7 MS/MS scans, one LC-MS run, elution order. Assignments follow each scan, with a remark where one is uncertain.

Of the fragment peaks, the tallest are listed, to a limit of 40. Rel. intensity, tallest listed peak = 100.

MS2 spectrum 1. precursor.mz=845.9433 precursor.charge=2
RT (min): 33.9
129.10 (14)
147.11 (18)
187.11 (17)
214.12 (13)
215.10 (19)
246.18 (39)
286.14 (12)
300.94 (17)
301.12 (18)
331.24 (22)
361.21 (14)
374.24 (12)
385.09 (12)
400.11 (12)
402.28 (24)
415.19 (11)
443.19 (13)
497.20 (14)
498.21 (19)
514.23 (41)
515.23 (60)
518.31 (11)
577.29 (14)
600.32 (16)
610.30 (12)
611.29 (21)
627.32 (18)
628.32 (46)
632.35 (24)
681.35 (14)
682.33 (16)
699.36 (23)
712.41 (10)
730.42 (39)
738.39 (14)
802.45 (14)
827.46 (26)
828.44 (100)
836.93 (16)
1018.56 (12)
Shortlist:
#1 DVAEEKVDKVTDDVK via the M+1 peak | 0.99
Mods: none
Species: Leuconostoc gasicomitatum
Neutral mass: 1689.872 Da (M+1 peak)
Stretches of unproven order: D1-V2, E4-K6, V7-V10, T11-D12
Peak identities:
129.10 (14) [y1-H2O]
147.11 (18) [y1]
187.11 (17) [a2]
214.12 (13) [unknown]
215.10 (19) [b2]
246.18 (39) [y2]
286.14 (12) [b3]
300.94 (17) [unknown]
301.12 (18) [unknown]
331.24 (22) [unknown]
361.21 (14) [y3]
374.24 (12) [unknown]
385.09 (12) [unknown]
400.11 (12) [unknown]
402.28 (24) [unknown]
415.19 (11) [unknown]
443.19 (13) [unknown]
497.20 (14) [unknown]
498.21 (19) [unknown]
514.23 (41) [unknown]
515.23 (60) [unknown]
518.31 (11) [unknown]
577.29 (14) [y5]
600.32 (16) [unknown]
610.30 (12) [unknown]
611.29 (21) [unknown]
627.32 (18) [unknown]
628.32 (46) [unknown]
632.35 (24) [unknown]
681.35 (14) [unknown]
682.33 (16) [unknown]
699.36 (23) [unknown]
712.41 (10) [unknown]
730.42 (39) [unknown]
738.39 (14) [y13++]
802.45 (14) [unknown]
827.46 (26) [unknown]
828.44 (100) [unknown]
836.93 (16) [precursor-NH3++]
1018.56 (12) [y9]

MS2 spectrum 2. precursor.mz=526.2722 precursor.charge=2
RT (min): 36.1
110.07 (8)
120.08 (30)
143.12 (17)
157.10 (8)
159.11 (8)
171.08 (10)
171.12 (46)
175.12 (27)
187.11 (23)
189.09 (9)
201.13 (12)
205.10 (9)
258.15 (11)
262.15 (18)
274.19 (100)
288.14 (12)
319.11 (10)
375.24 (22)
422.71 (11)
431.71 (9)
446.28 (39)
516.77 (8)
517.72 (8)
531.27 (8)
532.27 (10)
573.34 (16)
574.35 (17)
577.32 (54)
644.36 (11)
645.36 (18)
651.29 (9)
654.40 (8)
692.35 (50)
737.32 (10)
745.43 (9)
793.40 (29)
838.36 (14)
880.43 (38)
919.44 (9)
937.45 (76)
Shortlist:
#1 LGSTDMAISR via the M+1 peak | 0.99
Mods: none
Neutral mass: 1050.530 Da (M+1 peak)
Stretches of unproven order: none
Peak identities:
110.07 (8) [unknown]
120.08 (30) [unknown]
143.12 (17) [a2]
157.10 (8) [unknown]
159.11 (8) [unknown]
171.08 (10) [internal ST-H2O]
171.12 (46) [b2]
175.12 (27) [y1]
187.11 (23) [unknown]
189.09 (9) [internal ST]
201.13 (12) [internal IS]
205.10 (9) [unknown]
258.15 (11) [b3]
262.15 (18) [y2]
274.19 (100) [unknown]
288.14 (12) [unknown]
319.11 (10) [unknown]
375.24 (22) [y3]
422.71 (11) [unknown]
431.71 (9) [y8-H2O++]
446.28 (39) [y4]
516.77 (8) [precursor-H2O++]
517.72 (8) [unknown]
531.27 (8) [unknown]
532.27 (10) [unknown]
573.34 (16) [unknown]
574.35 (17) [unknown]
577.32 (54) [y5]
644.36 (11) [unknown]
645.36 (18) [unknown]
651.29 (9) [unknown]
654.40 (8) [unknown]
692.35 (50) [y6]
737.32 (10) [unknown]
745.43 (9) [unknown]
793.40 (29) [y7]
838.36 (14) [unknown]
880.43 (38) [y8]
919.44 (9) [y9-H2O]
937.45 (76) [y9]

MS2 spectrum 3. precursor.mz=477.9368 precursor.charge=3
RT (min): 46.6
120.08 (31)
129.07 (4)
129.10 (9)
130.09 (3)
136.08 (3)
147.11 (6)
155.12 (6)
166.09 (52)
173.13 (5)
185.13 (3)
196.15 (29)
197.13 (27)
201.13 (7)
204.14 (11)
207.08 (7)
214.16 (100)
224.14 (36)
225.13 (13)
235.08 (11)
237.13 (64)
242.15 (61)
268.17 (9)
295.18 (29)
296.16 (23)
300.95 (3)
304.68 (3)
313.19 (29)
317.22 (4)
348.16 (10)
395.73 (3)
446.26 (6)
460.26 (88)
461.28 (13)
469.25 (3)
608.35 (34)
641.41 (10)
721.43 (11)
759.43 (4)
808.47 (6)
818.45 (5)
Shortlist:
#1 VDKESLGDLDLVK via the M+1 peak | 0.45
Neutral mass: 1430.789 Da (M+1 peak)
Peak identities:
120.08 (31) [unknown]
129.07 (4) [unknown]
129.10 (9) [unknown]
130.09 (3) [y1-NH3]
136.08 (3) [unknown]
147.11 (6) [y1]
155.12 (6) [unknown]
166.09 (52) [unknown]
173.13 (5) [unknown]
185.13 (3) [unknown]
196.15 (29) [unknown]
197.13 (27) [unknown]
201.13 (7) [unknown]
204.14 (11) [unknown]
207.08 (7) [unknown]
214.16 (100) [unknown]
224.14 (36) [unknown]
225.13 (13) [unknown]
235.08 (11) [unknown]
237.13 (64) [unknown]
242.15 (61) [unknown]
268.17 (9) [unknown]
295.18 (29) [unknown]
296.16 (23) [unknown]
300.95 (3) [unknown]
304.68 (3) [unknown]
313.19 (29) [unknown]
317.22 (4) [unknown]
348.16 (10) [unknown]
395.73 (3) [unknown]
446.26 (6) [unknown]
460.26 (88) [unknown]
461.28 (13) [unknown]
469.25 (3) [unknown]
608.35 (34) [unknown]
641.41 (10) [unknown]
721.43 (11) [unknown]
759.43 (4) [y7]
808.47 (6) [unknown]
818.45 (5) [unknown]

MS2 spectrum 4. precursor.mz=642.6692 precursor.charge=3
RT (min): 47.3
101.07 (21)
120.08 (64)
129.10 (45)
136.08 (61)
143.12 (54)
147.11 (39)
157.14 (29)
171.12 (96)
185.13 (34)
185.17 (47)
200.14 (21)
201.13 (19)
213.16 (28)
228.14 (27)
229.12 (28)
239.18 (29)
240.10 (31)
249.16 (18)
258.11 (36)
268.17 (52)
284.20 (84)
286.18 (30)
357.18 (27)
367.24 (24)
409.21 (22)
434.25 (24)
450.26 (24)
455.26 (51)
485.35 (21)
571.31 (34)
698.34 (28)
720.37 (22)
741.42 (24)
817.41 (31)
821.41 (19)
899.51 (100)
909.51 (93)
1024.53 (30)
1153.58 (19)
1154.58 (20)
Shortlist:
#1 VAIVEQMEDPAVAHGMVK via the M+2 peak | 0.90
#2 VAIVEQ[+0.9840]MEDPAVAHGMVK via the M+1 peak | 0.05
Mods: none
Neutral mass: 1924.986 Da (M+2 peak)
Stretches of unproven order: V1-A2, V4-M7, P10-A11, V12-A13, G15-V17
Peak identities, taking the likeliest candidate:
101.07 (21) [imm(Q)]
120.08 (64) [unknown]
129.10 (45) [y1-H2O]
136.08 (61) [unknown]
143.12 (54) [a2]
147.11 (39) [y1]
157.14 (29) [unknown]
171.12 (96) [b2]
185.13 (34) [unknown]
185.17 (47) [unknown]
200.14 (21) [unknown]
201.13 (19) [unknown]
213.16 (28) [unknown]
228.14 (27) [unknown]
229.12 (28) [unknown]
239.18 (29) [unknown]
240.10 (31) [unknown]
249.16 (18) [unknown]
258.11 (36) [unknown]
268.17 (52) [internal PAV]
284.20 (84) [b3]
286.18 (30) [unknown]
357.18 (27) [internal VEQ]
367.24 (24) [unknown]
409.21 (22) [unknown]
434.25 (24) [y4]
450.26 (24) [unknown]
455.26 (51) [y9++]
485.35 (21) [unknown]
571.31 (34) [y5]
698.34 (28) [y13-NH3++]
720.37 (22) [unknown]
741.42 (24) [y7]
817.41 (31) [unknown]
821.41 (19) [unknown]
899.51 (100) [unknown]
909.51 (93) [y9]
1024.53 (30) [y10]
1153.58 (19) [y11]
1154.58 (20) [y11 iso1]

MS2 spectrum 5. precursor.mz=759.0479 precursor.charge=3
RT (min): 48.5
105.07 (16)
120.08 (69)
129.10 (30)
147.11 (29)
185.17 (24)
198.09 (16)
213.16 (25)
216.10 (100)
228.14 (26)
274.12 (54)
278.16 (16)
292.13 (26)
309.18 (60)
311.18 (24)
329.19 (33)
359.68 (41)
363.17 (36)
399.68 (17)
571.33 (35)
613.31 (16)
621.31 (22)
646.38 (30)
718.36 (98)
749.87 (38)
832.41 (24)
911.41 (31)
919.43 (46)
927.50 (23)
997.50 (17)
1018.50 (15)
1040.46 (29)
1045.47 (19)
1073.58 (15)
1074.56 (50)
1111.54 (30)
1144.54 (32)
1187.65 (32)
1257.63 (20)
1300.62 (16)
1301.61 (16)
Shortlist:
#1 DWQTDKVN[+0.9840]GVLVSNPPYGER | 0.80
Neutral mass: 2274.122 Da
Peak identities:
105.07 (16) [unknown]
120.08 (69) [unknown]
129.10 (30) [unknown]
147.11 (29) [unknown]
185.17 (24) [unknown]
198.09 (16) [unknown]
213.16 (25) [unknown]
216.10 (100) [unknown]
228.14 (26) [unknown]
274.12 (54) [a2]
278.16 (16) [unknown]
292.13 (26) [unknown]
309.18 (60) [unknown]
311.18 (24) [unknown]
329.19 (33) [unknown]
359.68 (41) [y6++]
363.17 (36) [unknown]
399.68 (17) [unknown]
571.33 (35) [unknown]
613.31 (16) [unknown]
621.31 (22) [y5]
646.38 (30) [unknown]
718.36 (98) [y6]
749.87 (38) [unknown]
832.41 (24) [y7]
911.41 (31) [unknown]
919.43 (46) [y8]
927.50 (23) [unknown]
997.50 (17) [unknown]
1018.50 (15) [y9]
1040.46 (29) [unknown]
1045.47 (19) [b9]
1073.58 (15) [unknown]
1074.56 (50) [unknown]
1111.54 (30) [unknown]
1144.54 (32) [b10]
1187.65 (32) [unknown]
1257.63 (20) [b11]
1300.62 (16) [unknown]
1301.61 (16) [unknown]

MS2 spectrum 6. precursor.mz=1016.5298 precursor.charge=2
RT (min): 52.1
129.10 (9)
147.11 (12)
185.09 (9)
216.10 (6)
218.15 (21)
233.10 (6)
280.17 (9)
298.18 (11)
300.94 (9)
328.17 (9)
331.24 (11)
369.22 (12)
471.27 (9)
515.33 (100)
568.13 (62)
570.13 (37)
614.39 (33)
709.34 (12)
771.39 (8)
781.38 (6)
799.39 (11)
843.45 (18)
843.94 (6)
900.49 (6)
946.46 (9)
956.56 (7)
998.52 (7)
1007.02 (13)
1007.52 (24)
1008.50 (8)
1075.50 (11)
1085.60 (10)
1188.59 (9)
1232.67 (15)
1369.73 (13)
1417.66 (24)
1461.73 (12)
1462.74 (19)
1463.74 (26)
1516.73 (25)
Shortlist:
#1 MTLTNTHFEINDVPSLAK via the M+1 peak | 0.99
Mods: none
Neutral mass: 2031.045 Da (M+1 peak)
Stretches of unproven order: M1-T2, L3-T6, N11-D12, P14-S15
Peak identities:
129.10 (9) [y1-H2O]
147.11 (12) [y1]
185.09 (9) [internal PS]
216.10 (6) [internal TN]
218.15 (21) [y2]
233.10 (6) [b2]
280.17 (9) [internal PSL-H2O]
298.18 (11) [internal PSL]
300.94 (9) [unknown]
328.17 (9) [b3-H2O]
331.24 (11) [y3]
369.22 (12) [internal PSLA]
471.27 (9) [unknown]
515.33 (100) [y5]
568.13 (62) [unknown]
570.13 (37) [unknown]
614.39 (33) [y6]
709.34 (12) [b12++]
771.39 (8) [a7]
781.38 (6) [b7-H2O]
799.39 (11) [b7]
843.45 (18) [unknown]
843.94 (6) [unknown]
900.49 (6) [unknown]
946.46 (9) [b8]
956.56 (7) [unknown]
998.52 (7) [unknown]
1007.02 (13) [precursor-H2O++]
1007.52 (24) [precursor-NH3++]
1008.50 (8) [unknown]
1075.50 (11) [b9]
1085.60 (10) [y10]
1188.59 (9) [b10]
1232.67 (15) [y11]
1369.73 (13) [y12]
1417.66 (24) [b12]
1461.73 (12) [unknown]
1462.74 (19) [unknown]
1463.74 (26) [unknown]
1516.73 (25) [b13]

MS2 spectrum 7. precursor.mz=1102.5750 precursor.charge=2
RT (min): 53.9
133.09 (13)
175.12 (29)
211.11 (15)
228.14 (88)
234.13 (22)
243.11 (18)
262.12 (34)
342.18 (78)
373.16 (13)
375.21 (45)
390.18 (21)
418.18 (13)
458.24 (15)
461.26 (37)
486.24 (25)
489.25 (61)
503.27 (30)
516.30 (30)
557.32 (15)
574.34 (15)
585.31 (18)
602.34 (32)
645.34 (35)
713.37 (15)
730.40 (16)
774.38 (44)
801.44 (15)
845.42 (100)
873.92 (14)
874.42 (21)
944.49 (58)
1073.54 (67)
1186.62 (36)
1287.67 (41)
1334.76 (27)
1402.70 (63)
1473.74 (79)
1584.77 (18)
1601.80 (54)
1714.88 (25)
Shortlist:
#1 VQNFLQADTLEVAEENQVR via the M+1 peak | 0.99
Mods: none
Species: Leuconostoc gasicomitatum
Neutral mass: 2203.135 Da (M+1 peak)
Stretches of unproven order: V1-Q2, N16-V18
Peak identities:
133.09 (13) [unknown]
175.12 (29) [y1]
211.11 (15) [b2-NH3]
228.14 (88) [b2]
234.13 (22) [internal NF-CO]
243.11 (18) [internal QN]
262.12 (34) [internal NF]
342.18 (78) [b3]
373.16 (13) [unknown]
375.21 (45) [internal NFL]
390.18 (21) [internal QNF]
418.18 (13) [unknown]
458.24 (15) [unknown]
461.26 (37) [a4]
486.24 (25) [unknown]
489.25 (61) [b4]
503.27 (30) [internal QNFL]
516.30 (30) [y4]
557.32 (15) [unknown]
574.34 (15) [a5]
585.31 (18) [b5-NH3]
602.34 (32) [b5]
645.34 (35) [y5]
713.37 (15) [b6-NH3]
730.40 (16) [b6]
774.38 (44) [y6]
801.44 (15) [b7]
845.42 (100) [y7]
873.92 (14) [unknown]
874.42 (21) [unknown]
944.49 (58) [y8]
1073.54 (67) [y9]
1186.62 (36) [y10]
1287.67 (41) [y11]
1334.76 (27) [unknown]
1402.70 (63) [y12]
1473.74 (79) [y13]
1584.77 (18) [y14-NH3]
1601.80 (54) [y14]
1714.88 (25) [y15]

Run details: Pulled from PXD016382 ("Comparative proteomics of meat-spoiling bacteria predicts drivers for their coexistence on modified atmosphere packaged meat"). Recorded for this sample: material: bacterial cells; medium: meat simulation medium; time: exponential growth phase. Peptides were generated by digestion with trypsin. MS instrument: Q Exactive HF-X | fragmentation: HCD.